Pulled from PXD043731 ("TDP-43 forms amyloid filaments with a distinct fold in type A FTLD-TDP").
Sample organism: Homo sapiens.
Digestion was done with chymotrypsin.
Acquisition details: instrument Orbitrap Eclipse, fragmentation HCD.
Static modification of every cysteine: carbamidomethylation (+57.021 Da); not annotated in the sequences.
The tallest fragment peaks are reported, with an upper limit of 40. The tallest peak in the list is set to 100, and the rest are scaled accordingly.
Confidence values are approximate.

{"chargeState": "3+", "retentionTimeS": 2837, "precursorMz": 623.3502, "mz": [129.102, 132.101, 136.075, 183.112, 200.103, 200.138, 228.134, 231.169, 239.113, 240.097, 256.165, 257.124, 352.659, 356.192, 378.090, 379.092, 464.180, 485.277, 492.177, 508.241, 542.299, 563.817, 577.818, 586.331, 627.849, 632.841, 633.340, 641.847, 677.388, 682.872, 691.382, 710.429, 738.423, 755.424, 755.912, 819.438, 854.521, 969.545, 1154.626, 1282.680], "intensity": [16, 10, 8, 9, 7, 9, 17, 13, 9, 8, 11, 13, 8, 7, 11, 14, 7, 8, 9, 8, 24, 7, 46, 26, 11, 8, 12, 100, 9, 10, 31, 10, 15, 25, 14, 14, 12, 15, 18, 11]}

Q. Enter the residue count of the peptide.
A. Number of residues: 18.

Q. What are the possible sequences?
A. TKRVAAQVDGGAQVQQVL [0.99]

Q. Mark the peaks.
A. 132.10 = y1 | 231.17 = y2 | 854.52 = b8 | 969.55 = b9 | 485.28 = b9++ | 542.30 = b11++ | 1154.63 = b12 | 577.82 = b12++ | 1282.68 = b13 | 641.85 = b13++ | 691.38 = b14++ | 819.44 = b16++ | 738.42 = b7-NH3 | 632.84 = b13-H2O++ | 633.34 = b13-NH3++ | 682.87 = b14-NH3++ | 200.10 = internal AQ | 200.14 = internal QV-CO | 228.13 = internal QV | 257.12 = internal QQ | 356.19 = internal QVQ